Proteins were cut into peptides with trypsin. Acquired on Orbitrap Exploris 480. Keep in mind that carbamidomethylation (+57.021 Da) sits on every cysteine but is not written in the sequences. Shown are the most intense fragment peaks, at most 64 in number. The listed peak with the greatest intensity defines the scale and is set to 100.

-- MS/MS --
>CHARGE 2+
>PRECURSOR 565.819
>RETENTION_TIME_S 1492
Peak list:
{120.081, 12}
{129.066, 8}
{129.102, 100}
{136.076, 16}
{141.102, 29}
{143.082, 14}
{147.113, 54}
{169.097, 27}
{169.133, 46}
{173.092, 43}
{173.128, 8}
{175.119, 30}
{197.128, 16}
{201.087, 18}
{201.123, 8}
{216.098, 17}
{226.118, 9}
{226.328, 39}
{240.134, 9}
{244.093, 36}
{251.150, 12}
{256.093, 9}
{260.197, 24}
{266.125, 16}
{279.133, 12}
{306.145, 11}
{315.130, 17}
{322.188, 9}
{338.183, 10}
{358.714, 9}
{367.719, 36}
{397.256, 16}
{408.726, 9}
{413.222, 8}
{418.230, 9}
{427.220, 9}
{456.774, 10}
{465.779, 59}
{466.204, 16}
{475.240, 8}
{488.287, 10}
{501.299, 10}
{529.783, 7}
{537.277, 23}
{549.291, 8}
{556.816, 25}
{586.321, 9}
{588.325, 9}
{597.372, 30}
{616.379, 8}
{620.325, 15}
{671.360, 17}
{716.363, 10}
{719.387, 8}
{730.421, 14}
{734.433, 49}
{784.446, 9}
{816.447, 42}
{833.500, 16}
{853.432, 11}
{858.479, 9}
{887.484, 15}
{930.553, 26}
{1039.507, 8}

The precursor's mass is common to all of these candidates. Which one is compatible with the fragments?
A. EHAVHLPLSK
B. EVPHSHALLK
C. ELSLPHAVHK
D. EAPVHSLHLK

Candidate D. Matched fragment ions of the b and y series: 3 for A, 3 for B, 2 for C and 11 for D.

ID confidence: firm, 99%
Fragment annotation: 129.102 y1-18, 147.113 y1, 173.092 a2, 201.087 b2, 260.197 y2, 338.183 HSL internal, 358.714 y6-18(2+), 367.719 y6(2+), 397.256 y3, 427.220 b8-18(2+), 456.774 y8-18(2+), 465.779 y8(2+), 475.240 HSLH internal, 501.299 y9(2+), 556.816 precursor-18(2+), 597.372 y5, 671.360 PVHSLH internal, 734.433 y6, 833.500 y7, 853.432 b8-18, 930.553 y8